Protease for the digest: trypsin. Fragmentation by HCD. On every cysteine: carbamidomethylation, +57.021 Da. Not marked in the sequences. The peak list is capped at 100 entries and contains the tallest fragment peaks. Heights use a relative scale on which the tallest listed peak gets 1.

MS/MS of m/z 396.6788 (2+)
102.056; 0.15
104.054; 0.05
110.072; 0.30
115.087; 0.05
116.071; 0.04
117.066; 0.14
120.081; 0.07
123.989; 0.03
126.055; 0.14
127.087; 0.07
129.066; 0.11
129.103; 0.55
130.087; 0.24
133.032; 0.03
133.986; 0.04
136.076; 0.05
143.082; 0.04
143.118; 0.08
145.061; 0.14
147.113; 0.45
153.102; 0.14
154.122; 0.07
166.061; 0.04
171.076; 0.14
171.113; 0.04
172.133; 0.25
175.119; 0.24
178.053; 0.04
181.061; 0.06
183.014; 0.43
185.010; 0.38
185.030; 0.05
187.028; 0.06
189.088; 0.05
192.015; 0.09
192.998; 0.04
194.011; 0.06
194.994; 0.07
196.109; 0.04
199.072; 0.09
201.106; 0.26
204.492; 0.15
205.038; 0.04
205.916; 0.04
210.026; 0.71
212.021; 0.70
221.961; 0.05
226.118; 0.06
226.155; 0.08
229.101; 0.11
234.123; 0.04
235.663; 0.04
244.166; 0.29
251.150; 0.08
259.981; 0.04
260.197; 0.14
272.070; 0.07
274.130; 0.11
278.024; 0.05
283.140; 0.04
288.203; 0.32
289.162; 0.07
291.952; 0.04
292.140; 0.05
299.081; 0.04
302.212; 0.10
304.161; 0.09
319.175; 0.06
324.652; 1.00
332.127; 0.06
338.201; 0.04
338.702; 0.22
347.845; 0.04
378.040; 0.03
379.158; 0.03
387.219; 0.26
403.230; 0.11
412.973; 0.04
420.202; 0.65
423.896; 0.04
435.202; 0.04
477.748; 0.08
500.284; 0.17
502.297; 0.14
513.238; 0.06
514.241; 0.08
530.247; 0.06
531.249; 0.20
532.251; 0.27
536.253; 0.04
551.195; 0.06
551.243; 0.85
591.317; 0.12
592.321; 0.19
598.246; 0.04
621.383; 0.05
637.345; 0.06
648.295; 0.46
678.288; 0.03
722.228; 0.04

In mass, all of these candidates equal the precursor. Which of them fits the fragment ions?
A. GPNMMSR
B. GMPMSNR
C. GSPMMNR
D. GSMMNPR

Option C: GSPMMNR.

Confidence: high, 95%
Fragment assignments: 324.65 is y_5++, 551.24 is y_4, 420.20 is y_3, 648.30 is y_5, 175.12 is y_1, 145.06 is b_2, 117.07 is a_2, 289.16 is y_2, 104.05 is Imm-M